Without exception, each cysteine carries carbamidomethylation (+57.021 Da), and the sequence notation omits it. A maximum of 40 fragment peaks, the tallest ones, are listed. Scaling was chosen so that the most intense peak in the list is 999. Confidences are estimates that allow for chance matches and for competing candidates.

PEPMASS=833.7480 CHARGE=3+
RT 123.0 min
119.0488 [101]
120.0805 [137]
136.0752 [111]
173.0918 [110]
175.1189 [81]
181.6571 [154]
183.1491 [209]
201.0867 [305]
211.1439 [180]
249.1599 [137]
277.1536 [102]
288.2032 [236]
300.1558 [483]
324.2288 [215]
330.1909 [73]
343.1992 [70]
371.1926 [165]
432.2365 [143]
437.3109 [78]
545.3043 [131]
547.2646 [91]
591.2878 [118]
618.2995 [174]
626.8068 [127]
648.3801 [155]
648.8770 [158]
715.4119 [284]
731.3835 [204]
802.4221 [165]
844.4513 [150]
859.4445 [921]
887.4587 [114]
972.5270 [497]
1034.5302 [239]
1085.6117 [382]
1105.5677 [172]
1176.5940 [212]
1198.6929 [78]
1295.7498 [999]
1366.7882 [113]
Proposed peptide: IYAGAGSGPLFM(+15.99)AAAAW(+3.99)EGLAADLR
Reliability: possible, 40%
Lower-ranked matches: other (possible, 60%)
Measured neutral mass: 2498.222 Da
Explained peaks: [(175.1189, "y1"), (288.2032, "y2"), (545.3043, "y5"), (715.4119, "y7"), (844.4513, "y8"), (1105.5677, "y10"), (1176.5940, "y11"), (277.1536, "b2"), (887.4587, "b10"), (1034.5302, "b11"), (249.1599, "a2"), (300.1558, "internal-EGL"), (371.1926, "internal-EGLA"), (120.0805, "Imm-F"), (136.0752, "Imm-Y")]

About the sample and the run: The sample originates from Mycobacterium tuberculosis H37Rv. Peptides were produced with trypsin as the protease. For these measurements the instrument was Orbitrap Eclipse.